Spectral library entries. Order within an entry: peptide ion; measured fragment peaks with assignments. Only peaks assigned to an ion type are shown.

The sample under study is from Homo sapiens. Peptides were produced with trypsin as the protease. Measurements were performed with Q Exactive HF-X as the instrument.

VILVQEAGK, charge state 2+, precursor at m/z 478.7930
101.0710/0.124 "immonium Q"
102.0550/0.078 "immonium E"
129.1020/0.266 "y_1-18"
130.0870/0.057 "y_1-17"
147.1130/0.170 "y_1"
185.1650/1.000 "a_2"
204.1340/0.091 "y_2"
213.1600/0.394 "b_2"
240.0980/0.076 "int EAG-18"
258.1080/0.103 "int EAG"
275.1720/0.229 "y_3"
311.1350/0.126 "int QEA-18"
329.1450/0.134 "int QEA"
341.2200/0.086 "int LVQ"
386.2030/0.065 "y_4-18"
404.2140/0.115 "y_4"
515.2520/0.137 "y_5-17"
532.2750/0.165 "y_5"
631.3420/0.158 "y_6"
744.4260/0.300 "y_7"
Probability: 0.99

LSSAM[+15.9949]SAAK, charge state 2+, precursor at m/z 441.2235
129.1020/1.000 "y_1-18"
130.0870/0.442 "y_1-17"
147.1130/0.374 "y_1"
173.1280/0.503 "a_2"
201.1230/0.242 "b_2"
218.1510/0.170 "y_2"
289.1900/0.092 "y_3"
306.1100/0.141 "int SAM[+15.9949]"
376.2170/0.230 "y_4"
393.1430/0.072 "int SSAM[+15.9949]"
459.2550/0.179 "y_5-64"
523.2560/0.097 "y_5"
530.2950/0.131 "y_6-64"
617.3280/0.375 "y_7-64"
681.3250/0.108 "y_7"
704.3600/0.285 "y_8-64"
768.3550/0.182 "y_8"
Probability: 0.99

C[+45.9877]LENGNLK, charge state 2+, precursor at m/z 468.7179
102.0560/0.073 "immonium E"
122.0100/0.127 "a_1"
129.1020/0.321 "y_1-18"
130.0870/0.174 "y_1-17"
147.1130/0.244 "y_1"
235.0930/1.000 "a_2"
260.1980/0.115 "y_2"
263.0900/0.054 "b_2"
286.1140/0.055 "int NGN"
374.2470/0.056 "y_3"
431.2630/0.120 "y_4"
528.2810/0.057 "y_5-17"
545.3130/0.070 "y_5"
656.3370/0.082 "y_6-18"
657.3320/0.061 "y_6-17"
674.3470/0.202 "y_6"
Probability: 0.99

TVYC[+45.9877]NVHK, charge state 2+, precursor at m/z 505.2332
110.0710/0.181 "immonium H"
129.1020/0.107 "y_1-18"
130.0860/0.043 "y_1-17"
136.0760/0.189 "immonium Y"
147.1120/0.059 "y_1"
173.1280/1.000 "a_2"
201.1230/0.126 "b_2"
237.1320/0.038 "int VH"
266.1610/0.127 "y_2-18"
284.1710/0.202 "y_2"
351.1760/0.028 "int NVH"
383.2410/0.029 "y_3"
427.1080/0.074 "int YC[+45.9877]N"
497.2810/0.029 "y_4"
646.2760/0.056 "y_5"
809.3410/0.159 "y_6"
Probability: 0.99